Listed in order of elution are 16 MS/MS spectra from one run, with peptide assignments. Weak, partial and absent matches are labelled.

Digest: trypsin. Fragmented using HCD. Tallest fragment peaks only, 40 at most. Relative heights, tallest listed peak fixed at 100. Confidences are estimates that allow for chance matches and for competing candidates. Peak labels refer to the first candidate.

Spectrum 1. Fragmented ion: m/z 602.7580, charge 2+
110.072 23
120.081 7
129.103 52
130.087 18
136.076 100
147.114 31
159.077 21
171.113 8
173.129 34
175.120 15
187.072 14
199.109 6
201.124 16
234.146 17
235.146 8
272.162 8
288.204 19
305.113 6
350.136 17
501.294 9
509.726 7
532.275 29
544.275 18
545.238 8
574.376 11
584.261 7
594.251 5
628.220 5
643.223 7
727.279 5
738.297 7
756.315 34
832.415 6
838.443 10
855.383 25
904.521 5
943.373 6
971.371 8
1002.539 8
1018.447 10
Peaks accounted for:
- y1-18, 129.103
- y1-17, 130.087
- Imm-Y, 136.076
- y1, 147.114
- a2, 159.077
- b2, 187.072
- y2, 234.146
- b3, 350.136
- y9^2, 509.726
- y5-18, 544.275
- y10^2, 545.238
- parent-17^2, 594.251
- y7-18, 738.297
- y7, 756.315
- y8, 855.383
- a9, 943.373
- b9, 971.371
- y9, 1018.447
Proposed peptide: DAYVGDEAQSK with a sodium ion in place of a proton (+21.982 Da) (unlocalised) (confidence 90%)

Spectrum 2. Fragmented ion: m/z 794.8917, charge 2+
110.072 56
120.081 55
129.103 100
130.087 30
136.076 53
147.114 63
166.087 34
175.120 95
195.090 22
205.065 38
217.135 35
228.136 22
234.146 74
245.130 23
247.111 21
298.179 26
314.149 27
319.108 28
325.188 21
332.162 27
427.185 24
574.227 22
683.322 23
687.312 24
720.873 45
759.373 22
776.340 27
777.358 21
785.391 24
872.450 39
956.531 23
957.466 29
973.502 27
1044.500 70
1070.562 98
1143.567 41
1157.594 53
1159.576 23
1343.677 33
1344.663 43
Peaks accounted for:
- Imm-H, 110.072
- Imm-F, 120.081
- y1-18, 129.103
- y1-17, 130.087
- y1, 147.114
- a2, 217.135
- y2, 234.146
- b2, 245.130
- int(PSL), 298.179
- b3-18, 314.149
- b3, 332.162
- y13^2, 720.873
- y8, 957.466
- y9, 1044.500
- y10, 1143.567
- y12, 1343.677
Proposed peptide: FPSLVSHQESLESK with an M+1 precursor (confidence 45%)

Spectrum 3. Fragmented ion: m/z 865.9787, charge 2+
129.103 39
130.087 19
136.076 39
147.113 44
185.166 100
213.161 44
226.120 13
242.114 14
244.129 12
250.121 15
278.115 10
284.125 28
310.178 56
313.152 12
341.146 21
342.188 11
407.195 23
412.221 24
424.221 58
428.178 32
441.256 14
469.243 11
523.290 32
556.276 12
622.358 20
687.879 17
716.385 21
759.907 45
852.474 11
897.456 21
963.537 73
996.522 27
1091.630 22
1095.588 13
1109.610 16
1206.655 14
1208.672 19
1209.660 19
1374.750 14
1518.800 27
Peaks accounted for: none made
Proposed peptide: unknown

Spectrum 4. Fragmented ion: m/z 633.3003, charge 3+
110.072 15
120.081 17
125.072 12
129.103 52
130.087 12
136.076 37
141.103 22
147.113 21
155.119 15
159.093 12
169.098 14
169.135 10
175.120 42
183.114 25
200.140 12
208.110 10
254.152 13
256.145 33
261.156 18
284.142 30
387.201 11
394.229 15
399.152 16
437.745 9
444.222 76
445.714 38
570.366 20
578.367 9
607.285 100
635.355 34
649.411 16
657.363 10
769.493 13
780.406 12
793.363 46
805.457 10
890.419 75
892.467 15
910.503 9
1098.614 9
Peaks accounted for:
- Imm-Y, 136.076
- Imm-W, 159.093
- y1, 175.120
- b2-98, 183.114
- int(AK), 200.140
- b3-98, 254.152
- int(PW-28), 256.145
- int(PW), 284.142
- y3, 387.201
- y4, 444.222
- y7^2, 445.714
- b6-98, 578.367
- y5, 607.285
- b7-98, 649.411
- y6, 793.363
- y7, 890.419
- b10-98, 910.503
Proposed peptide: T(+79.97)VAKPVASSSPWYGPDR (confidence 85%)
Formula: C82H125N22O28P | Theoretical neutral mass: 1896.8771 Da | Bonds covered: 6 of 16

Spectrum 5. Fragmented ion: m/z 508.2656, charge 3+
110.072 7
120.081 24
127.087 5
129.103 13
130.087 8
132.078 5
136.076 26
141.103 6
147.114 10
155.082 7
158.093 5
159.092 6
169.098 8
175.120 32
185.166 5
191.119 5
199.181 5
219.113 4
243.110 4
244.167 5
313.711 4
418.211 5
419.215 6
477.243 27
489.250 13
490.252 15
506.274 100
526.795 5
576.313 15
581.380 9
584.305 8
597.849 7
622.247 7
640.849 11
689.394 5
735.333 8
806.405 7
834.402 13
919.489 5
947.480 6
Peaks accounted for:
- y1-17, 158.093
- y1, 175.120
- b2, 243.110
- y5, 477.243
- y10^2, 526.795
- y6, 576.313
- y11^2, 584.305
- b5, 622.247
- y12^2, 640.849
- y7, 689.394
- b6, 735.333
- a7, 806.405
- b7, 834.402
- a8, 919.489
- b8, 947.480
Proposed peptide: NQIDEIVLVGGSTR with a sodium ion in place of a proton (+21.982 Da); the site is not settled (confidence 90%)

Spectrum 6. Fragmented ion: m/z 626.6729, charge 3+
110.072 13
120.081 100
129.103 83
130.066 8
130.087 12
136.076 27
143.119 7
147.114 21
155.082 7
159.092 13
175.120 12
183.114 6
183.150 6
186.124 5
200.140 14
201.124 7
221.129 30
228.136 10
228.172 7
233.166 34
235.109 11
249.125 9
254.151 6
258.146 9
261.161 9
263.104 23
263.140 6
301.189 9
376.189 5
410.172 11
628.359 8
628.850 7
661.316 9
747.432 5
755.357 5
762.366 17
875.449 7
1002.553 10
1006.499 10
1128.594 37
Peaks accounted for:
- Imm-F, 120.081
- y1-18, 129.103
- y1-17, 130.087
- y1, 147.114
- y2-18, 228.172
- b6, 628.359
- y7, 747.432
- y17^2, 875.449
- y10, 1002.553
Proposed peptide: KPGM(+15.99)VVTFGPTGLTTEVK (confidence 45%) / KP(+15.99)GMVVTFGPTGLTTEVK (confidence 40%)
Too few site-determining ions to place the modification firmly.

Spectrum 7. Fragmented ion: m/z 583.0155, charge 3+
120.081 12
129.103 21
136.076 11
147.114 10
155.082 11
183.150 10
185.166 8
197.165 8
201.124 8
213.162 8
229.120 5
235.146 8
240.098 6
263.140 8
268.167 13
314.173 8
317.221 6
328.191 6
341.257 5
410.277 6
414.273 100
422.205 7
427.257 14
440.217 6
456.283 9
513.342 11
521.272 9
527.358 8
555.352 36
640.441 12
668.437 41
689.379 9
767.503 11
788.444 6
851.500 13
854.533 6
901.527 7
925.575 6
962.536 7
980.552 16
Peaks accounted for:
- y1-18, 129.103
- y1, 147.114
- int(PG), 155.082
- int(IV-28), 185.166
- int(VE-28), 201.124
- int(IV), 213.162
- int(VE), 229.120
- int(PGI), 268.167
- int(VDV), 314.173
- y3, 317.221
- int(IVD), 328.191
- b3, 341.257
- y4, 414.273
- int(IVDV), 427.257
- b4, 456.283
- y5, 513.342
- a5, 527.358
- b5, 555.352
- a6, 640.441
- b6, 668.437
- b7, 767.503
- y8, 851.500
- y9-18, 962.536
- y9, 980.552
Proposed peptide: KIVDVLVEQN(-17.03)IVPGIK (confidence 50%) / KIVDVLVEQ(-17.03)NIVPGIK (confidence 20%)
Too few site-determining ions to place the modification firmly.

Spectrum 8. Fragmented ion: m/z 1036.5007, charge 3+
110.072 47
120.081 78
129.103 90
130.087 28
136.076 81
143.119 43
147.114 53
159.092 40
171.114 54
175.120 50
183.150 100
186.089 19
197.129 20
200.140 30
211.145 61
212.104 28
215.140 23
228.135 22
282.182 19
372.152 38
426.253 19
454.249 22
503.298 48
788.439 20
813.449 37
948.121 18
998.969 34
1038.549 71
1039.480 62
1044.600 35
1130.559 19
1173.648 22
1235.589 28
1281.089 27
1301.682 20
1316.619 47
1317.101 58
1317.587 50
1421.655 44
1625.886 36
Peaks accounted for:
- Imm-F, 120.081
- y1-18, 129.103
- y1-17, 130.087
- Imm-Y, 136.076
- y1, 147.114
- int(GQDA), 372.152
- y14^2, 813.449
- y9, 1044.600
- y10, 1173.648
- y14, 1625.886
Proposed peptide: YGQDATNVGDEGGFAPNIQEN(+0.98)KEGLELLK (confidence 50%)

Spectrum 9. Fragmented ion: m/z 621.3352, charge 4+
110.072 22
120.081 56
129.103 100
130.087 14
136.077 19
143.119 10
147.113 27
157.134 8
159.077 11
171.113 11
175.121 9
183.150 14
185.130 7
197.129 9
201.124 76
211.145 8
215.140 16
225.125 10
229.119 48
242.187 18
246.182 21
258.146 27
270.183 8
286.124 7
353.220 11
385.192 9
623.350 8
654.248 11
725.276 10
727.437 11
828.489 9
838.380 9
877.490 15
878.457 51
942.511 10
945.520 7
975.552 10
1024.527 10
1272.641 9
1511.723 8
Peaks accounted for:
- Imm-F, 120.081
- y1-18, 129.103
- y1-17, 130.087
- int(GL-28), 143.119
- y1, 147.113
- int(TG), 159.077
- int(GL), 171.113
- int(LT-18), 197.129
- a2, 201.124
- int(LT), 215.140
- b2, 229.119
- int(IK), 242.187
- y2, 246.182
- int(TGV), 258.146
- int(GVI), 270.183
- int(PGM), 286.124
- int(PGMV), 385.192
- b7, 727.437
- y17^2, 878.457
- b19^2, 942.511
- y10, 1024.527
- y12, 1272.641
Proposed peptide: VETGVIKPGMVVTFGPTGLTTEVK with a sodium ion in place of a proton (+21.982 Da); the site is not settled (confidence 20%) / VETGVLKPGMVVTFGPTGLTTEVK and a sodium ion in place of a proton (+21.982 Da), position not fixed by the fragments (confidence 20%)
The I/L forms fit the peaks equally well.

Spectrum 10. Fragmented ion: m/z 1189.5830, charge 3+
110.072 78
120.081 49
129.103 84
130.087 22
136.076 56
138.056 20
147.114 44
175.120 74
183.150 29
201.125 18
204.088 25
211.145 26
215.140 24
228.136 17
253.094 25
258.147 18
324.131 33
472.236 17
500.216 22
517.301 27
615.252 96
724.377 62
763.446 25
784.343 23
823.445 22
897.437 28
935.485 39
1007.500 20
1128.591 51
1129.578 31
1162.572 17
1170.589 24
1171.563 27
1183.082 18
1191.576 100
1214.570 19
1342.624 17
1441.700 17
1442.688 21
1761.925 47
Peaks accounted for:
- Imm-H, 110.072
- Imm-Y, 136.076
- y1, 175.120
- a2, 201.125
- y8-17^2, 472.236
- y6, 724.377
- b7, 784.343
- y7, 823.445
- b8, 897.437
- y10, 1128.591
Proposed peptide: DISTTHELPYDHSILLENLMDPAHVPISHDR with an M+1 precursor (confidence 50%) / DISTTHELPYDHSILLEN(+0.98)LMDPAHVPISHDR (confidence 10%)
Deamidation and a 13C precursor both add about 1 Da.

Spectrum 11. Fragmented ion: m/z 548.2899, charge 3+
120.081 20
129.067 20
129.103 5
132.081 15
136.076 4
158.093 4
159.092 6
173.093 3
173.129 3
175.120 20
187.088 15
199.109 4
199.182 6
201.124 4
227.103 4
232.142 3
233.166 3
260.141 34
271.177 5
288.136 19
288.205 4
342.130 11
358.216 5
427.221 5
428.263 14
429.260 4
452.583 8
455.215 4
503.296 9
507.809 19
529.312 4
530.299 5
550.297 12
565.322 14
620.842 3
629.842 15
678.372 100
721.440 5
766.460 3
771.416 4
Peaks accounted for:
- y1-17, 158.093
- Imm-W, 159.092
- y1, 175.120
- int(PE-28), 199.109
- int(PE), 227.103
- y2, 232.142
- a2, 260.141
- b2, 288.136
- y4, 428.263
- y12^3, 452.583
- y10^2, 565.322
- y11-18^2, 620.842
- y11^2, 629.842
- y12^2, 678.372
- y7, 766.460
- y13^2, 771.416
Proposed peptide: TWPEDILPLQPVGR + a sodium ion in place of a proton (+21.982 Da) (site open) (confidence 75%) / TWPEDIIPLQPVGR + a sodium ion in place of a proton (+21.982 Da) (site open) (confidence 15%)
The I/L forms fit the peaks equally well.

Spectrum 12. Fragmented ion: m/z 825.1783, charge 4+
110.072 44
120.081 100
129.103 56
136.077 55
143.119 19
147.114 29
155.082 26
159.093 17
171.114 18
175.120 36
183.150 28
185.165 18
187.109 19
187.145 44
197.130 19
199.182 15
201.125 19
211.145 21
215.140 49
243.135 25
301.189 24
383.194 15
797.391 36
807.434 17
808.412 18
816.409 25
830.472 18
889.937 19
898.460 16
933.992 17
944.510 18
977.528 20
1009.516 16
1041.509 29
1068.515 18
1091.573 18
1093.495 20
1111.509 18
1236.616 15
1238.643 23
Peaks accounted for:
- Imm-H, 110.072
- Imm-F, 120.081
- y1-18, 129.103
- Imm-Y, 136.077
- y1, 147.114
- y16^2, 889.937
- b10, 1009.516
Proposed peptide: LADMAHISGLVAAGVIPSPFDYADVVTTTTHK (confidence 30%)

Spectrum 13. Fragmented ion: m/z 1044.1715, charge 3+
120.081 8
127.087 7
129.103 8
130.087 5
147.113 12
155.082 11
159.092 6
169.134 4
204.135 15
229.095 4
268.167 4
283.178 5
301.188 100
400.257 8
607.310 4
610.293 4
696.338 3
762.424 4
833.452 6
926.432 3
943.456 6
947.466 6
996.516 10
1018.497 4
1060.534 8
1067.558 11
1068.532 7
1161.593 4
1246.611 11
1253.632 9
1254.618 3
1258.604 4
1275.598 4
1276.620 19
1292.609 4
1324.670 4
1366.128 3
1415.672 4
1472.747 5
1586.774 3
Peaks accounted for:
- Imm-F, 120.081
- a2, 127.087
- y1-18, 129.103
- y1-17, 130.087
- y1, 147.113
- b2, 155.082
- Imm-W, 159.092
- y2, 204.135
- int(NN), 229.095
- b3, 268.167
- y3-18, 283.178
- y3, 301.188
- y4, 400.257
- b6-17, 607.310
- int(PVNNNA), 610.293
- y7, 762.424
- y8, 833.452
- b9, 947.466
- y9, 996.516
- b10, 1060.534
- y10, 1067.558
- y11, 1253.632
- b24^2, 1292.609
- y12, 1324.670
- b25^2, 1366.128
- b26^2, 1415.672
Proposed peptide: GPLENLADHLADPVNNNAWAYATNFVPGK plus a sodium ion in place of a proton (+21.982 Da), site not determined (confidence 90%)

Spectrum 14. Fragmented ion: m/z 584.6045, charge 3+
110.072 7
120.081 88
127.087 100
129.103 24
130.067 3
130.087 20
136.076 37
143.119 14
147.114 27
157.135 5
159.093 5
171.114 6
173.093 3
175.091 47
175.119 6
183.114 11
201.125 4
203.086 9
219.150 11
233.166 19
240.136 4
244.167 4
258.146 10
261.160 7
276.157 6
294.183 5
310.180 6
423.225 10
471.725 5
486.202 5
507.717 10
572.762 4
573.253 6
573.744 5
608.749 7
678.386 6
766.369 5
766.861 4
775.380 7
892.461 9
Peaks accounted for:
- Imm-F, 120.081
- y1-18, 129.103
- y2-17^2, 130.067
- y1-17, 130.087
- int(GI-28), 143.119
- y1, 147.114
- int(GI), 171.114
- a2, 175.091
- b2, 203.086
- int(FI-28), 233.166
- y2-18, 258.146
- int(FI), 261.160
- y2, 276.157
- y3, 423.225
- y13-18^2, 766.369
- y13-17^2, 766.861
- y13^2, 775.380
Proposed peptide: AMGIMNSFINDIFEK + a sodium ion in place of a proton (+21.982 Da) (site open) (confidence 40%) / KGHDGESEDNLFEFK (confidence 10%)
More than one peptide fits the precursor and some of the fragments.

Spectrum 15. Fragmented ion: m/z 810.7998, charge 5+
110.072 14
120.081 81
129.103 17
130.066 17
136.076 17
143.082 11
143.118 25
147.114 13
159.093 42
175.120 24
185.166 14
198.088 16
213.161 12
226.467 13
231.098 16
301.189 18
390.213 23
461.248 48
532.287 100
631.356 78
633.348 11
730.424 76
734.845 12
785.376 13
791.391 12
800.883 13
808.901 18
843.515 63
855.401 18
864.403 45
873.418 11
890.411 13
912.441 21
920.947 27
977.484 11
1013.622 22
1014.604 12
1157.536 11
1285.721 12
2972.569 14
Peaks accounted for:
- Imm-F, 120.081
- int(AA), 143.082
- y1, 175.120
- int(IV-28), 185.166
- b3-18, 198.088
- int(IV), 213.161
- int(TE), 231.098
- y3, 390.213
- y4, 461.248
- y5, 532.287
- y6, 631.356
- y7, 730.424
- b15-17^2, 734.845
- y8, 843.515
- b17-18^2, 855.401
- b17^2, 864.403
- b18-17^2, 912.441
- b18^2, 920.947
- b19^2, 977.484
- y10, 1013.622
- y13, 1285.721
Proposed peptide: GTGIGGGNDEREQTLNQLLTEMDGFEGNTGIIVVAATNR with an M+2 precursor (confidence 90%)
Formula: C168H275N51O63S | Theoretical neutral mass: 4046.9604 Da | Bonds covered: 12 of 38

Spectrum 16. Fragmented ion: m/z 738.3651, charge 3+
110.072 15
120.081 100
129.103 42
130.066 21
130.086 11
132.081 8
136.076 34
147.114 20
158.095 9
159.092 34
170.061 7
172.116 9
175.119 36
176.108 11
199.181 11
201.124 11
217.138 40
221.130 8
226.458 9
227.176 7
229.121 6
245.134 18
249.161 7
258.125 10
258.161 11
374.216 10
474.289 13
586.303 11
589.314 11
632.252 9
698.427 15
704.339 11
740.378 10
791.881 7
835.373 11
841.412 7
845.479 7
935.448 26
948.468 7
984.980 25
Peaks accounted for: none made
Proposed peptide: no reliable match